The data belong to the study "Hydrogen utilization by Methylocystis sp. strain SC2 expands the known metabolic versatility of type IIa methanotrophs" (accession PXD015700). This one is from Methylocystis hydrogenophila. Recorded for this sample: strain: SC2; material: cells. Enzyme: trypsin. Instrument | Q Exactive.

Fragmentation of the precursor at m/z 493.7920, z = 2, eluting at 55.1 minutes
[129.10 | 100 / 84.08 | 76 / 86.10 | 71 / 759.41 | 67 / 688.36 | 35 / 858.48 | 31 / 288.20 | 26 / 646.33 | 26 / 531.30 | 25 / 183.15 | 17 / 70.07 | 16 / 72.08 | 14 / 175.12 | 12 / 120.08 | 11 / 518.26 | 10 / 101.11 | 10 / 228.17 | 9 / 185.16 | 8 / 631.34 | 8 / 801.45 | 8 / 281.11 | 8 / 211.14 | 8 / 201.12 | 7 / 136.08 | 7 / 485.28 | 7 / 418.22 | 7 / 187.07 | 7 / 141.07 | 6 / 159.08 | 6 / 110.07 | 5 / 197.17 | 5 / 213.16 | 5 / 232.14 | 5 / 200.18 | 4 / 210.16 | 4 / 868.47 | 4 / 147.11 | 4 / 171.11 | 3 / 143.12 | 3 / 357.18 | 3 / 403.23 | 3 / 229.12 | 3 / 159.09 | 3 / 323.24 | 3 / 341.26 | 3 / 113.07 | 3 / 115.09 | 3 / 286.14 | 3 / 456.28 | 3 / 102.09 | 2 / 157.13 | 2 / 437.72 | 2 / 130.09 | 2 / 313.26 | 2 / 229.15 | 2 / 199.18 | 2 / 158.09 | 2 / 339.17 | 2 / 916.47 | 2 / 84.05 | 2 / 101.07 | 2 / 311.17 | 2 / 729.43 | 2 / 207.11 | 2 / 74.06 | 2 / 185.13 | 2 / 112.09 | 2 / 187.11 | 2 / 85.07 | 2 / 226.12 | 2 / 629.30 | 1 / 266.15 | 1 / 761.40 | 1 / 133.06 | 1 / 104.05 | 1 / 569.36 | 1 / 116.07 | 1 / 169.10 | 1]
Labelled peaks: imm(V) at 72.08, imm(K-NH3) at 84.08, imm(L/I) at 86.10, a1 at 101.11, imm(R-NH3) at 112.09, y1-NH3 at 158.09, imm(W) at 159.09, y1 at 175.12, VI-CO internal at 185.16, a2 at 200.18, ID-CO internal at 201.12, b2-H2O at 210.16, b2-NH3 at 211.14, VI internal at 213.16, b2 at 228.17, ID internal at 229.12, y2 at 232.14, a3 at 313.26, b3-H2O at 323.24, b3 at 341.26, y3 at 418.22, b4 at 456.28, parent-NH3++ at 485.28, y4 at 531.30, b5 at 569.36, y5-NH3 at 629.30, y5 at 646.33, y6 at 759.41, y7 at 858.48
Interpretation: KVIDLWGR
Confidence: 0.99
Next best: none found
Modifications: none | Molecular formula: C46H75N13O11 | Precursor error: -1.5 ppm | Neutral mass: 985.569 Da | Order not fixed by the main ion series: none